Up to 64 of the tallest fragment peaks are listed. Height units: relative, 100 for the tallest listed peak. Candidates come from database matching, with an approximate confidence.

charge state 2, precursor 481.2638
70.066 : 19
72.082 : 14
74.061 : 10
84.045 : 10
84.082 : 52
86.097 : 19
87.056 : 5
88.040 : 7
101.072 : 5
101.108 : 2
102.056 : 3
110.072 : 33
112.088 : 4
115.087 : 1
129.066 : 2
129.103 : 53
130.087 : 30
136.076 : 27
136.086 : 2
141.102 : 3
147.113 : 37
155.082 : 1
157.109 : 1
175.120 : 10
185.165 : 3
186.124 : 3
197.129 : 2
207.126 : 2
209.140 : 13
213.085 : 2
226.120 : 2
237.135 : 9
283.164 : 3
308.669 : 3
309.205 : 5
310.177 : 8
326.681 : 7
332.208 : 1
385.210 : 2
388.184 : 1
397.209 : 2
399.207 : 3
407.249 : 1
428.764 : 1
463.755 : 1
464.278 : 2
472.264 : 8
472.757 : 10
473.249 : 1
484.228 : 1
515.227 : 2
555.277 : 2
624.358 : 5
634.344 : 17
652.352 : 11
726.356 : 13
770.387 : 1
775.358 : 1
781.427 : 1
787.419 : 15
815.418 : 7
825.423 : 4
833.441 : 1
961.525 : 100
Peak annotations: 74.061 = immonium T | 84.082 = immonium K-NH3 | 86.097 = immonium L/I | 101.108 = immonium K | 110.072 = immonium H | 112.088 = immonium R-NH3 | 129.103 = y1-H2O+ | 130.087 = y1-NH3+ | 136.076 = immonium Y | 147.113 = y1+ | 283.164 = b5++ | 310.177 = y2+ | 326.681 = b6++ | 397.209 = y3+ | 399.207 = b7-H2O++ | 407.249 = b3+ | 464.278 = b4+ | 472.264 = prec-H2O++ | 472.757 = prec-NH3++ | 555.277 = y5+ | 624.358 = a6+ | 634.344 = b6-H2O+ | 652.352 = b6+ | 787.419 = a7+ | 815.418 = b7+ | 961.525 = prec+
Plausible peptides: {"RLHGTSYK": "almost certain"}
Modifications: none | Chemical formula: C42H68N14O12 | Calculated monoisotopic mass: 960.5141 Da | Error: -1.1 ppm | Matched intensity: 75% | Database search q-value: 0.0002 | Organism: Mus musculus | Stretches of unproven order: R1-H3

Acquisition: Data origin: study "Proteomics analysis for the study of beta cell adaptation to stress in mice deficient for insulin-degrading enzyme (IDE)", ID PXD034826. Origin (species): Mus musculus. Recorded for this sample: strain: NOD; material: pancreatic islets. The proteins had been digested by trypsin. Mass spectrometer used: timsTOF. Where isotope peaks gave a fragment's charge, it was converted to its singly charged m/z.